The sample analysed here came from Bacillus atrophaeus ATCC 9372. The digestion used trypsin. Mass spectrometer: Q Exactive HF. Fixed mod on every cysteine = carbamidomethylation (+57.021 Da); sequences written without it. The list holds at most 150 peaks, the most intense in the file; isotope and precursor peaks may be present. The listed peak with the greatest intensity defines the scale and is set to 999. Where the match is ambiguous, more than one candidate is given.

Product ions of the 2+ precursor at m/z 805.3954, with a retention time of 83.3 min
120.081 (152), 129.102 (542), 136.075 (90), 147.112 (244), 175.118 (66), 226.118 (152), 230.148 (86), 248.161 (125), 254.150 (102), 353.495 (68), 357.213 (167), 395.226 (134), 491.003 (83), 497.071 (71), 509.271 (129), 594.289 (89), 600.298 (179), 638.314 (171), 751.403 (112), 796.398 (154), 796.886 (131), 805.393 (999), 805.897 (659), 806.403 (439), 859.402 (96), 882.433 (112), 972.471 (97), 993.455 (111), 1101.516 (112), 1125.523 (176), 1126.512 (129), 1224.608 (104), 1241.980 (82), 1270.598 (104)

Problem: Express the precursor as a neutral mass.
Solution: 1608.776 Da, the result of (m/z minus 1.00728) times 2.

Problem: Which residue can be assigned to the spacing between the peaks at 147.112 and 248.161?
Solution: They sit 101.049 apart, and that matches threonine (T) (residue mass 101.048).

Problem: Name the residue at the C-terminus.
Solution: Lysine, written K.

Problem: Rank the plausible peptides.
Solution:
#1 KDIQDQMIENFTK | confident, 99%

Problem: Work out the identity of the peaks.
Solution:
y1	147.112
y2	248.161
y3	395.226
y4	509.271
y5	638.314
y6	751.403
y7	882.433
y9	1125.523
b3	357.213
b5	600.298
b7	859.402
b8	972.471
b9	1101.516
y1-H2O	129.102
y2-H2O	230.148
y8-NH3	993.455
b2-H2O	226.118
prec-H2O++	796.398
prec-NH3++	796.886
prec++	805.393
immonium F	120.081
prec++ isotope	805.897
prec++ 2nd isotope	806.403

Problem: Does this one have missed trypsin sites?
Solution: 1 left uncut: after K1.